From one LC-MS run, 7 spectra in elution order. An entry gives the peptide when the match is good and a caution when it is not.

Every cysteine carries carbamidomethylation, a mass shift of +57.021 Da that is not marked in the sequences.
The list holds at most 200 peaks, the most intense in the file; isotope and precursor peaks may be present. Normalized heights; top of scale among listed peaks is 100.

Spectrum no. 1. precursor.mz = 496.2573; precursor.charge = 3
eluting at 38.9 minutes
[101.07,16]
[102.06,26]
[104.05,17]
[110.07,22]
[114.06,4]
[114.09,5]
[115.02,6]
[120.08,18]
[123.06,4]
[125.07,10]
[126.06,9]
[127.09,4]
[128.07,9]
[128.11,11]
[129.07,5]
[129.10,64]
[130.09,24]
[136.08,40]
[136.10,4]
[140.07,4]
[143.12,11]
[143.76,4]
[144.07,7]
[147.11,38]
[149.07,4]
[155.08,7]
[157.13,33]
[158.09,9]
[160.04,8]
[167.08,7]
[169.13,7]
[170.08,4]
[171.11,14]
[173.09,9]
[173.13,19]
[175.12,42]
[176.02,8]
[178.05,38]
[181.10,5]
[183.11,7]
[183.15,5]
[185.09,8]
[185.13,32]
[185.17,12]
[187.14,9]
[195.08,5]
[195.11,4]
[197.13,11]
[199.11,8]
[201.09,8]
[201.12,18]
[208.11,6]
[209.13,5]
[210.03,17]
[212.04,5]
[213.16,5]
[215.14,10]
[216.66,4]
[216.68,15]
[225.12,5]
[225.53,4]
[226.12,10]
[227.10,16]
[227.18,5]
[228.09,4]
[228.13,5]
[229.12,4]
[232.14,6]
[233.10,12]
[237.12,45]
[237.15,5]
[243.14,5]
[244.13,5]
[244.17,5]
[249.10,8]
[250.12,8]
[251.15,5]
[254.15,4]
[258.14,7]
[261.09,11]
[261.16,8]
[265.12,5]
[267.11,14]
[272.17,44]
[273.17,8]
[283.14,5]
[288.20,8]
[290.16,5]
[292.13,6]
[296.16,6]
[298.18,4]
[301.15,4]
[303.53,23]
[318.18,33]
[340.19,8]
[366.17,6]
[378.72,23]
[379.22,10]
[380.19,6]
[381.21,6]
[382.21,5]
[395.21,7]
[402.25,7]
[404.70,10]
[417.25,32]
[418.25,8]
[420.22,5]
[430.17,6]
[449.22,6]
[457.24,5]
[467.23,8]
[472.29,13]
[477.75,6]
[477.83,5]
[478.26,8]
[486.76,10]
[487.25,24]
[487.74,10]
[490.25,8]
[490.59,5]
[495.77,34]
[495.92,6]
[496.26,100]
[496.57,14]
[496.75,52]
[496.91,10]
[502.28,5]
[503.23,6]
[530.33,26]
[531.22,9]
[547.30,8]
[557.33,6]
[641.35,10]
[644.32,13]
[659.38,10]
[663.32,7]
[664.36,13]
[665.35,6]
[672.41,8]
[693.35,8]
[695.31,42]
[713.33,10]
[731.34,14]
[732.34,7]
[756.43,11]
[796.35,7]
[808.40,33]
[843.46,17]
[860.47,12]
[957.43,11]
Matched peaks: no ion series assigned
Best hit: unidentified

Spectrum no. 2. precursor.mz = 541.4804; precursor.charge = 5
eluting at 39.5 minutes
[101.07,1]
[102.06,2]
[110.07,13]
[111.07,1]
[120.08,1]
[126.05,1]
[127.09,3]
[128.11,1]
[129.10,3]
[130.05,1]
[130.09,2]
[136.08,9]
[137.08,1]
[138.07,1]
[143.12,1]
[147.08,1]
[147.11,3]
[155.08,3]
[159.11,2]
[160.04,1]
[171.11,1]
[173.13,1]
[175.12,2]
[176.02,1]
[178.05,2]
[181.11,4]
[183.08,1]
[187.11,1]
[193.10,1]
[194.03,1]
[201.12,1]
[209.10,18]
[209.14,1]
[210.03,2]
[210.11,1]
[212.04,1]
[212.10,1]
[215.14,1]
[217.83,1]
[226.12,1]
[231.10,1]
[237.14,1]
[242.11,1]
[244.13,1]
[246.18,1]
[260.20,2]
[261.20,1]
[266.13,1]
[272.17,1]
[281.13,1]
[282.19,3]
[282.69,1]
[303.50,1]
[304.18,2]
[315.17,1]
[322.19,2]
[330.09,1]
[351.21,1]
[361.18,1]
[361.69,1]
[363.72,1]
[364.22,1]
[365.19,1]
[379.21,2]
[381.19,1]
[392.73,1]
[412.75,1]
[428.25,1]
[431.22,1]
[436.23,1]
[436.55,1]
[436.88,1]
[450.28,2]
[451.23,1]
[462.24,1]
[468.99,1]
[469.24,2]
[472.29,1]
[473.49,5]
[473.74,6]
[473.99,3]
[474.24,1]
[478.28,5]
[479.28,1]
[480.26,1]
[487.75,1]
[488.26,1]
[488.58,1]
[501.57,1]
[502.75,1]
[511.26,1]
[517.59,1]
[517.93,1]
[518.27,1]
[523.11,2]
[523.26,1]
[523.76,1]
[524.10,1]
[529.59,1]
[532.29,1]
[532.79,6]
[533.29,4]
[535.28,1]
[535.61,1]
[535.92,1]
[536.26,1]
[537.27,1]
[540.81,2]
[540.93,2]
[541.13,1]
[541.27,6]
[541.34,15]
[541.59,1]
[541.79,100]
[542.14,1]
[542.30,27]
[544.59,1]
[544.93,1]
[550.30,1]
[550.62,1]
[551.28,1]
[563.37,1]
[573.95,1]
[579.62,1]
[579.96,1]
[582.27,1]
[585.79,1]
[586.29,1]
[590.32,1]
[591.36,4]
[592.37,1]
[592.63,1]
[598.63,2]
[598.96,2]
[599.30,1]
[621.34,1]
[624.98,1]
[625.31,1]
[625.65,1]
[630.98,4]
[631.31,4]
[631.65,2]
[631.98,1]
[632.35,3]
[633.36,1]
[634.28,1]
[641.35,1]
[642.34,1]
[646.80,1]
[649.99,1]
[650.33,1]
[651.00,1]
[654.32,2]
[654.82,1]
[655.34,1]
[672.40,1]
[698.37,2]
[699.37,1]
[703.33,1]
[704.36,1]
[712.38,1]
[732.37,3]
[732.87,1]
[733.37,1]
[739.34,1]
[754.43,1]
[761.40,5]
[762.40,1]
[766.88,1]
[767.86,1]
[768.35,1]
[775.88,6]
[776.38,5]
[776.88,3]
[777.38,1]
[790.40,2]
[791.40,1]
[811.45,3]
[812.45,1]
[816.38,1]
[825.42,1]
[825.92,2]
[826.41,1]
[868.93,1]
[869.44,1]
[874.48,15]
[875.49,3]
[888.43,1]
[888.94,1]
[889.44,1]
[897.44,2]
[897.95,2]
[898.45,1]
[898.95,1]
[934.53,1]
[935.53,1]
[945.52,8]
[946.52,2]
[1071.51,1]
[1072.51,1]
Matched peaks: y1 +K = 147.11, y2 +L = 260.20, y7 = 790.40, y10 +SGH = 1071.51, y10++ = 536.26, y11++ +V = 585.79, y12++ +H = 654.32, y12+++ = 436.55, y14++ +GV = 732.37, y14+++ = 488.58, y15++ +S = 775.88, y15+++ = 517.59, y16++ +V = 825.42, y16+++ = 550.62, y17++ +S = 868.93, y17+++ = 579.62, y18++ +G = 897.44, y18+++ = 598.63, y19+++ +P = 630.98, y20+++ +G = 649.99, y21+++ +Y = 704.36, b2 +LG = 171.11, b4 +AH = 379.21, b5 +V = 478.28, b6 +I = 591.36, b7 +Y = 754.43, b8 +G = 811.45, y1-H2O = 129.10, y1-NH3 = 130.09, y5-NH3++ = 315.17, y15-H2O++ = 766.88, y18-H2O++ = 888.43, a2 = 143.12, a4 = 351.21, a5 = 450.28, a6 = 563.37, internal GPG = 212.10, internal PGS = 242.11, internal GAH = 266.13, internal GAHV = 365.19, internal SGVH = 381.19, imm Q = 101.07, imm E = 102.06, imm H = 110.07, imm Y = 136.08, imm H iso1 = 111.07, imm Y iso1 = 137.08, y2 iso1 = 261.20, y12+++ iso1 = 436.88, b5 iso1 = 479.28, y15+++ iso1 = 517.93, y17+++ iso1 = 579.96, y11++ iso1 = 586.29, b6 iso1 = 592.37, y18+++ iso1 = 598.96, y18+++ iso2 = 599.30, y19+++ iso1 = 631.31, y19+++ iso2 = 631.65, y19+++ iso3 = 631.98, y20+++ iso1 = 650.33, y12++ iso1 = 654.82, y14++ iso1 = 732.87, y14++ iso2 = 733.37, y15++ iso1 = 776.38, y15++ iso2 = 776.88, y15++ iso3 = 777.38, y7 iso1 = 791.40, b8 iso1 = 812.45, y17++ iso1 = 869.44, y18-H2O++ iso1 = 888.94, y18-H2O++ iso2 = 889.44, y18++ iso1 = 897.95, y18++ iso2 = 898.45, y18++ iso3 = 898.95, y10 iso1 = 1072.51
Best hit: LGAHVIYGPGSVSGVHVSGHGSQEELK selected as M+2, probability 99%
PTMs: none | Monoisotopic mass: 2700.3620 Da

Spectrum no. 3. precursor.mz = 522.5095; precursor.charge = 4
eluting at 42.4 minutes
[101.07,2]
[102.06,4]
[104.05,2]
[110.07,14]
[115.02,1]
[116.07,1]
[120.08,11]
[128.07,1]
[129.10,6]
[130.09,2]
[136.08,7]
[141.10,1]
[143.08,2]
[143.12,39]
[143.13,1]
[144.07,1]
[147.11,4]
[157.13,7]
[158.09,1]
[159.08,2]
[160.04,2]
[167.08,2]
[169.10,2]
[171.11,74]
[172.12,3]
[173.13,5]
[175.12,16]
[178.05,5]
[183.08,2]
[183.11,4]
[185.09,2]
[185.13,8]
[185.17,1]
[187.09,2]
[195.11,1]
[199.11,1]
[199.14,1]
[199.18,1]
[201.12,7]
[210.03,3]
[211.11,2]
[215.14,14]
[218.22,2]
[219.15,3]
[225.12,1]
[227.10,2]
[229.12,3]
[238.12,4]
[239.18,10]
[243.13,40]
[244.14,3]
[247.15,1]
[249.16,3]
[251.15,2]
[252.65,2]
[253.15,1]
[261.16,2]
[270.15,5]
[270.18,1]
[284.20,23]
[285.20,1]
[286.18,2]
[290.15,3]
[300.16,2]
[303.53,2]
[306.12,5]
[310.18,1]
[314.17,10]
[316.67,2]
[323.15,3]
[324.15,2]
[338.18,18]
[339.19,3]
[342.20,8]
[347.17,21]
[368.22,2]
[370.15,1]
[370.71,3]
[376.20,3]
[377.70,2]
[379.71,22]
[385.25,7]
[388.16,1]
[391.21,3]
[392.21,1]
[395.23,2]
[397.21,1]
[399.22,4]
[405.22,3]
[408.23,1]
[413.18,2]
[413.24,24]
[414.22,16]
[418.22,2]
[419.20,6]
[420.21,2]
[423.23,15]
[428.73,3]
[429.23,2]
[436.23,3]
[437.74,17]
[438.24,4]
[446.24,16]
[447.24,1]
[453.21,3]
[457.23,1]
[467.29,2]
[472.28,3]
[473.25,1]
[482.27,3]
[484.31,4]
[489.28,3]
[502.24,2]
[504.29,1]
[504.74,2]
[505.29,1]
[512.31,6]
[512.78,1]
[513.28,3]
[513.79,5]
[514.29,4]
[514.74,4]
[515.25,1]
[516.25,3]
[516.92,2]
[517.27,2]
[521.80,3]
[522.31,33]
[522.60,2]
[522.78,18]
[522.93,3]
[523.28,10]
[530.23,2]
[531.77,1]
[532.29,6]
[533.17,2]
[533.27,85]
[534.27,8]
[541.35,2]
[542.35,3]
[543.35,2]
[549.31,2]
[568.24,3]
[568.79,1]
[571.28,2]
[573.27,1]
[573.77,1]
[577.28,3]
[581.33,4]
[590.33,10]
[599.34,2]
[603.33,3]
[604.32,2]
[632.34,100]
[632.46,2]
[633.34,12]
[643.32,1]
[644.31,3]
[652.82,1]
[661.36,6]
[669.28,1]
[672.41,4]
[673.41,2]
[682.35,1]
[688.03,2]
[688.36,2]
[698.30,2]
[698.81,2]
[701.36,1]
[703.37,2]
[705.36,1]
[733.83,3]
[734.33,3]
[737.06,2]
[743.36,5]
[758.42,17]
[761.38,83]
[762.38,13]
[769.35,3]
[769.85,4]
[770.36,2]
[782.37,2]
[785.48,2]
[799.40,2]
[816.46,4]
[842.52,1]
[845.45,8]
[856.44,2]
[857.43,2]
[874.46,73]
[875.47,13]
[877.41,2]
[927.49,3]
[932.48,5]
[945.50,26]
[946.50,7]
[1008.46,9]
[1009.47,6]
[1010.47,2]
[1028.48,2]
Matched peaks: y1 +R = 175.12, y2 +Y = 338.18, y3 +D = 453.21, y4 +D = 568.24, y5 +T = 669.28, y6 +L = 782.37, y8 +PE = 1008.46, y8++ = 504.74, y9++ +H = 573.27, y11++ +SY = 698.30, y12++ +A = 733.83, y13++ +A = 769.35, b3 +QGH = 323.15, b4 +L = 436.23, b5 +L = 549.31, b12++ = 652.82, b13+++ +L = 473.25, b3-NH3 = 306.12, b4-H2O = 418.22, b4-NH3 = 419.20, b5-NH3 = 532.29, b6-NH3 = 603.33, b12-NH3++ = 644.31, a1 = 101.07, a2 = 158.09, a4 = 408.23, imm E = 102.06, imm H = 110.07, imm Y = 136.08, y2 iso1 = 339.19, b4-NH3 iso1 = 420.21, y9++ iso1 = 573.77, y11++ iso1 = 698.81, y12++ iso1 = 734.33, y13++ iso1 = 769.85, y8 iso1 = 1009.47, y8 iso2 = 1010.47
Best hit: QGHLLAASYHPELTDDYR selected as M+1, probability 98%
PTMs: none | Monoisotopic mass: 2084.9916 Da

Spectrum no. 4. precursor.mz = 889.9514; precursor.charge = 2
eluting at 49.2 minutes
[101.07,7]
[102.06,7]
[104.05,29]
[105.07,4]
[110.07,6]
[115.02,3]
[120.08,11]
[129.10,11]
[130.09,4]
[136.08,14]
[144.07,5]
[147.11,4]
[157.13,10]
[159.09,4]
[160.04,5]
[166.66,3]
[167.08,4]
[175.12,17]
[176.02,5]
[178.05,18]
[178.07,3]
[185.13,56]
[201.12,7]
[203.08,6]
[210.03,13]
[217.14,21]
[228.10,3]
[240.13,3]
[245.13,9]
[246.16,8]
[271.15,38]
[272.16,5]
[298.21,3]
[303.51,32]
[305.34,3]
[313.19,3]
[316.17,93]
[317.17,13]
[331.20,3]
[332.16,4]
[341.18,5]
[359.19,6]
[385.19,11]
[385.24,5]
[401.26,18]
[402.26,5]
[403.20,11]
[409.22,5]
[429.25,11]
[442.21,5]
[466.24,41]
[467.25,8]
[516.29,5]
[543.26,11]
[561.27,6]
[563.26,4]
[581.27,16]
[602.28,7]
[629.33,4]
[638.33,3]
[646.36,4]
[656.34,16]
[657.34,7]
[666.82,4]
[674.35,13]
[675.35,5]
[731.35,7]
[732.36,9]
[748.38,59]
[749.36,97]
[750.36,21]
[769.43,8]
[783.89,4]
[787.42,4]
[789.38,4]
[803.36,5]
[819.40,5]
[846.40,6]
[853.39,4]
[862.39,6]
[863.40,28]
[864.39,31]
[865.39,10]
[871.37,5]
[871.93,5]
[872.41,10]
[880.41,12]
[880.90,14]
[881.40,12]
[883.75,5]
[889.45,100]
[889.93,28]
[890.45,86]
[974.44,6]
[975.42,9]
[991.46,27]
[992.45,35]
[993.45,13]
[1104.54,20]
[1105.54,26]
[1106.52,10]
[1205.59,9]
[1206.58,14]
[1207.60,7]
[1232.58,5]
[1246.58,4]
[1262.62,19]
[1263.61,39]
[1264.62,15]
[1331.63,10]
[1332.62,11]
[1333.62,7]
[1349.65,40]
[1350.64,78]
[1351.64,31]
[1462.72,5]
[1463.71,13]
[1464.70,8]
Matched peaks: y1 +R = 175.12, y2 +A = 246.16, y3 +Y = 409.22, y4 +G = 466.24, y5 +N[Deamidated] = 581.27, y7 +PA = 749.36, y8 +D = 864.39, y9 +Q = 992.45, y10 +L = 1105.54, y11 +T = 1206.58, y12 +G = 1263.61, y13 +S = 1350.64, y14 +I = 1463.71, y14++ = 732.36, b2 +IA = 185.13, b3 +M = 316.17, b4 +I = 429.25, b5 +S = 516.29, b7 +GT = 674.35, b8 +L = 787.42, y9-H2O = 974.44, y9-NH3 = 975.42, y12-NH3 = 1246.58, y13-H2O = 1332.62, y13-H2O++ = 666.82, y15-NH3++ = 789.38, b7-H2O = 656.34, b8-H2O = 769.43, a2 = 157.13, a4 = 401.26, a7 = 646.36, internal IS = 201.12, internal AM = 203.08, internal MI-CO = 217.14, internal MI = 245.13, internal GTL = 272.16, internal MIS = 332.16, internal ISGT = 359.19, internal AMIS = 403.20, imm Q = 101.07, imm M = 104.05, imm Y = 136.08, b3 iso1 = 317.17, a4 iso1 = 402.26, y4 iso1 = 467.25, y7 iso1 = 750.36, y8 iso1 = 865.39, y9 iso1 = 993.45, y12 iso1 = 1264.62, y13-H2O iso1 = 1333.62, y13 iso1 = 1351.64, y14 iso1 = 1464.70
Best hit: IAMISGTLQDPAN[Deamidated]GYAR, probability 90%
PTMs: deamidation on N13 | Monoisotopic mass: 1777.8669 Da | Mass error: +12.0 ppm

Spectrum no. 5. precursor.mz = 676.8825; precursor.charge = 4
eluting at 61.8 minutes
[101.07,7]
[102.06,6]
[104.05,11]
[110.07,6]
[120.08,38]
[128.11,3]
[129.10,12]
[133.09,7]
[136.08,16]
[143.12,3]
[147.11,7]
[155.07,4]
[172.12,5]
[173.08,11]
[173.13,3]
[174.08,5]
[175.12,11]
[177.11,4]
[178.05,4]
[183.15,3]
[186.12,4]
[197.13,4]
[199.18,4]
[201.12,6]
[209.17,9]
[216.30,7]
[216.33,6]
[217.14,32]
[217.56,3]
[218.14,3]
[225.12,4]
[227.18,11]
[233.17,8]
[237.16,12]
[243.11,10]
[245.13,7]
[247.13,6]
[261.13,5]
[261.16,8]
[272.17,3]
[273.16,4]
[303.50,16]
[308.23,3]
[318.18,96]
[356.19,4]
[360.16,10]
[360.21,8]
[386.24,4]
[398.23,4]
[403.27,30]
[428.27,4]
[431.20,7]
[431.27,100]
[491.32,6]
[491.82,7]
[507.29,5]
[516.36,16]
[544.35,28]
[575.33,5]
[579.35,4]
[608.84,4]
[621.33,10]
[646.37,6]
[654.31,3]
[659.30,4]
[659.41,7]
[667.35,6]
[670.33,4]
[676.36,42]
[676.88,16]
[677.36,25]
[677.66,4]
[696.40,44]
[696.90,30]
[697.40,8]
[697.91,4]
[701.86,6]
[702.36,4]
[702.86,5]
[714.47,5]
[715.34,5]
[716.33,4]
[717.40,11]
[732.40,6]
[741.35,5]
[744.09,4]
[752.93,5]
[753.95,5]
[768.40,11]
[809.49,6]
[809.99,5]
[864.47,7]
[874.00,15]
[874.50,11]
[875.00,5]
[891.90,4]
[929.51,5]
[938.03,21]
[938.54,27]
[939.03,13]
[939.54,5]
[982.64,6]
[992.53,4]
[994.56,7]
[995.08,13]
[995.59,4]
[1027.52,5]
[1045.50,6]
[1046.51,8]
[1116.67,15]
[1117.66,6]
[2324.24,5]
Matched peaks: y1 +R = 175.12, y9++ = 579.35, y11++ +PH = 696.40, y12++ +I = 752.93, y13++ +I = 809.49, y14++ +E = 874.00, y15++ +Q = 938.03, y16++ +I = 994.56, y18+++ +NQ = 744.09, b2 +ML = 245.13, b3 +D = 360.16, b6 +INQ = 715.34, y7-H2O++ = 428.27, y15-NH3++ = 929.51, a2 = 217.14, internal INQ = 356.19, imm Q = 101.07, imm E = 102.06, imm M = 104.05, imm H = 110.07, imm F = 120.08, a2 iso1 = 218.14, y11++ iso1 = 696.90, y11++ iso2 = 697.40, y13++ iso1 = 809.99, y14++ iso1 = 874.50, y14++ iso2 = 875.00
Best hit: MLDINQIQEIIPHRQPFLLIDR selected as M+2, probability 95%
PTMs: none | Monoisotopic mass: 2701.4738 Da

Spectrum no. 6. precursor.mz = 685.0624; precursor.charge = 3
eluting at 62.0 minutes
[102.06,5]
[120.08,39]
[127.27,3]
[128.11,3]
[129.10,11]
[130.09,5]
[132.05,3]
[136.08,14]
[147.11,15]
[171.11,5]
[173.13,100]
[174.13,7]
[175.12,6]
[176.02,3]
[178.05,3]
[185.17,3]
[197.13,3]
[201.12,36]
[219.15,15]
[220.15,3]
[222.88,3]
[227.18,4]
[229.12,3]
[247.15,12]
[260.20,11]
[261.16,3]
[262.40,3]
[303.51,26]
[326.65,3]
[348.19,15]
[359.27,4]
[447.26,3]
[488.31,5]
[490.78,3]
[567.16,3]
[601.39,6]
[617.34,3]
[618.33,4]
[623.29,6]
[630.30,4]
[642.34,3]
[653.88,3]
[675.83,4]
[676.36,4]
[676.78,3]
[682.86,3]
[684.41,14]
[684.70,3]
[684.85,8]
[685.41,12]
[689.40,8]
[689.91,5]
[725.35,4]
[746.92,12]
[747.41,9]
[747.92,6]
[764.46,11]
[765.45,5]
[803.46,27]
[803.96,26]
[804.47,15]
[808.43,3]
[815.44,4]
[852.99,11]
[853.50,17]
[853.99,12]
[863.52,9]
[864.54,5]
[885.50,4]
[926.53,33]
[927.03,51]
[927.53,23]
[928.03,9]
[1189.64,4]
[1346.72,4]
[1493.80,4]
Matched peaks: y1 +K = 147.11, y2 +L = 260.20, y3 +V = 359.27, y4 +E = 488.31, y7 +IYV = 863.52, y11++ = 653.88, y12++ +A = 689.40, y13++ +D = 746.92, y14++ +L = 803.46, y15++ +V = 852.99, y16++ +F = 926.53, b2 +SI = 201.12, b3 +F = 348.19, b4 +V = 447.26, b11 = 1189.64, y1-H2O = 129.10, y1-NH3 = 130.09, b8-H2O = 815.44, a2 = 173.13, internal FV-CO = 219.15, internal II = 227.18, internal LD = 229.12, internal FV = 247.15, internal IF = 261.16, imm E = 102.06, imm F = 120.08, imm Y = 136.08, a2 iso1 = 174.13, internal FV-CO iso1 = 220.15, y12++ iso1 = 689.91, y13++ iso1 = 747.41, y13++ iso2 = 747.92, y14++ iso1 = 803.96, y14++ iso2 = 804.47, y15++ iso1 = 853.50, y16++ iso1 = 927.03, y16++ iso2 = 927.53, y16++ iso3 = 928.03
Best hit: SIFVLDASDKIIYVEVLK selected as M+1, probability 99%
PTMs: none | Monoisotopic mass: 2051.1554 Da

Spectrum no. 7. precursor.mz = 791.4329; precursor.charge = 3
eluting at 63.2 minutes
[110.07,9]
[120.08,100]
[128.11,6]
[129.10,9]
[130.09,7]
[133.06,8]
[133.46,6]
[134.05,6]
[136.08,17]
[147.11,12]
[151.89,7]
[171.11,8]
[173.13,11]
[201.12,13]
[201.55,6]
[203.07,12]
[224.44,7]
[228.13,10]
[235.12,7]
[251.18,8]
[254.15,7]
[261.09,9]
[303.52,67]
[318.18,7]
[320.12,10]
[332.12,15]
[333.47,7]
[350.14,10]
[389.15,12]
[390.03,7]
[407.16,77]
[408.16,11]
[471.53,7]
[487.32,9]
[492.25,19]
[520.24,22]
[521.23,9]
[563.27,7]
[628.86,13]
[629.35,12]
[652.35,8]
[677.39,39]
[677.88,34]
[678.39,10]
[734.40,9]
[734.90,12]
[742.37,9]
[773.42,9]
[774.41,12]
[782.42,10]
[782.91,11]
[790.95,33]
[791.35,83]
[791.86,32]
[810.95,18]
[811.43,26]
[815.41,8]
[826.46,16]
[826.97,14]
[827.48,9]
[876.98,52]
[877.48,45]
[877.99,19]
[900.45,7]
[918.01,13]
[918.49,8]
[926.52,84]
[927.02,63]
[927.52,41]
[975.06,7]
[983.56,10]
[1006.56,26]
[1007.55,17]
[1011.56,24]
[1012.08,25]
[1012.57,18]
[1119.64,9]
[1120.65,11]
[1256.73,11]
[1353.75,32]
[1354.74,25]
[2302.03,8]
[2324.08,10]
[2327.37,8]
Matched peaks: y1 +K = 147.11, y5 = 487.32, y10 = 1006.56, y11 +L = 1119.64, y12++ +H = 628.86, y13 +P = 1353.75, y13++ = 677.39, y14++ +N = 734.40, y16++ +AL = 826.46, y17++ +T = 876.98, y18++ +V = 926.52, y20++ +GI = 1011.56, b2 +DS = 203.07, b3 +F = 350.14, b4 +G = 407.16, b5 +I = 520.24, y1-H2O = 129.10, y1-NH3 = 130.09, y15-NH3++ = 782.42, y18-NH3++ = 918.01, b3-H2O = 332.12, b4-H2O = 389.15, a5 = 492.25, internal GI = 171.11, internal VT-CO = 173.13, internal VT = 201.12, internal LN = 228.13, internal PH = 235.12, internal FGI = 318.18, imm H = 110.07, imm F = 120.08, imm Y = 136.08, b4 iso1 = 408.16, y13++ iso1 = 677.88, y14++ iso1 = 734.90, y15-NH3++ iso1 = 782.91, y17++ iso1 = 877.48, y18++ iso1 = 927.02, y18++ iso2 = 927.52, y10 iso1 = 1007.55, y11 iso1 = 1120.65, y13 iso1 = 1354.74
Best hit: DSFGIVTALNPHLGYEVAAGLVK selected as M+1, probability 99%
PTMs: none | Monoisotopic mass: 2370.2583 Da

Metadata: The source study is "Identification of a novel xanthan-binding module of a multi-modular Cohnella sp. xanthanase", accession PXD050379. Organism(s): Cohnella sp. Recorded for this sample: strain: 56 VKM B-36720; genome: JAZDQE000000000; material: culture supernatant (secretome); extract: in-gel tryptic digest. The sample was digested using trypsin. The instrument in this experiment was Q Exactive HF; ions were fragmented by HCD.